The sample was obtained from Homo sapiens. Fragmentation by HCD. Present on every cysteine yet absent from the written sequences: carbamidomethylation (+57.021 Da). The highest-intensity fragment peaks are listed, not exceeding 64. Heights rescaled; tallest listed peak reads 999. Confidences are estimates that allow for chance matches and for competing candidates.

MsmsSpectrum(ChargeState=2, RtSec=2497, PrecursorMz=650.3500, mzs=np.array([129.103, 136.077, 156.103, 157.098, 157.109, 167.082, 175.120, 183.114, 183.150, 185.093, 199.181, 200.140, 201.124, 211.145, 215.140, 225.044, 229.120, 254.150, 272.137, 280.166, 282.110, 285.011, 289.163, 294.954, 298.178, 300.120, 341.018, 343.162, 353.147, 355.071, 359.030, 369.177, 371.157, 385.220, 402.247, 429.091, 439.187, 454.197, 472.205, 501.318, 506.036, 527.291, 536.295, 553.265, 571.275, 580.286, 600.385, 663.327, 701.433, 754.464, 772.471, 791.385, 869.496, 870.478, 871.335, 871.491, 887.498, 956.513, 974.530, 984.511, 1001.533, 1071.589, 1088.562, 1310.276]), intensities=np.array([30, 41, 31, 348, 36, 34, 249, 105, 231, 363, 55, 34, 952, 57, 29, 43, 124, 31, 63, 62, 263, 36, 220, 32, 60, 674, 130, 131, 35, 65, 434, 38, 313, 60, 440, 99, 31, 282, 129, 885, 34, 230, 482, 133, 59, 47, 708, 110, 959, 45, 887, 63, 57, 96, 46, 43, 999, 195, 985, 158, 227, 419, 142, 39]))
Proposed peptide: DLPSDATVVLNR (confidence 99%)
PTMs: none; Chemical formula: C55H94N16O20; Intensity explained: 80%; Organism: Homo sapiens; Observed mass: 1298.685 Da
Assigned peaks:
175.120	y1
289.163	y2
402.247	y3
501.318	y4
600.385	y5
701.433	y6
772.471	y7
887.498	y8
974.530	y9
1071.589	y10
536.295	y10^2
229.120	b2
157.109	y1-18
272.137	y2-17
385.220	y3-17
754.464	y7-18
869.496	y8-18
870.478	y8-17
956.513	y9-18
527.291	y10-18^2
201.124	a2
298.178	a3
157.098	int. PS-28
167.082	int. PS-18
183.150	int. LP-28
185.093	int. PS
211.145	int. LP
282.110	int. PSD-18
300.120	int. PSD
371.157	int. PSDA
472.205	int. PSDAT
571.275	int. PSDATV